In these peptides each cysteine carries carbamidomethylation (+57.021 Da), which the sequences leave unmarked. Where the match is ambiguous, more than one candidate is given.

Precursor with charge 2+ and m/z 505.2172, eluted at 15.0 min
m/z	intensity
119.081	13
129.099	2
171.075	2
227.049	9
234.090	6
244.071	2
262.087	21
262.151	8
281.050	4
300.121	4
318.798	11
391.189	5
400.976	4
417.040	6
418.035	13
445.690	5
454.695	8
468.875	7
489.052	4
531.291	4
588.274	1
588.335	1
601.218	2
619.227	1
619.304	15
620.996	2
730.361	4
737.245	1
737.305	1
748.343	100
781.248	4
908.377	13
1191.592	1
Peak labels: 262.151 = y2 +SR, 391.189 = y3 +E, 619.304 = y5 +DL, 748.343 = y6 +E, 908.377 = y7 +C, 454.695 = y7++, 262.087 = b2 +TC, 619.227 = b5 +EDL, 445.690 = y7-H2O++, 244.071 = b2-H2O, 601.218 = b5-H2O, 234.090 = a2
Putative peptide: TCEDLESR - 99%
Elemental formula: C38H64N12O18S
Error: +1.6 ppm
Bonds covered: 5 of 7
Protein match: Tetraspanin-15 like (CEY00_Acc18582, A0A2R6QHX7)
Residues whose order the peaks leave open: D4-L5, S7-R8

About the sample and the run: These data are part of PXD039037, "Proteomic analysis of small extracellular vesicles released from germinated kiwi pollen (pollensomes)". This one is from Actinidia chinensis. Peptides were produced with trypsin as the protease. Instrument: TripleTOF 6600.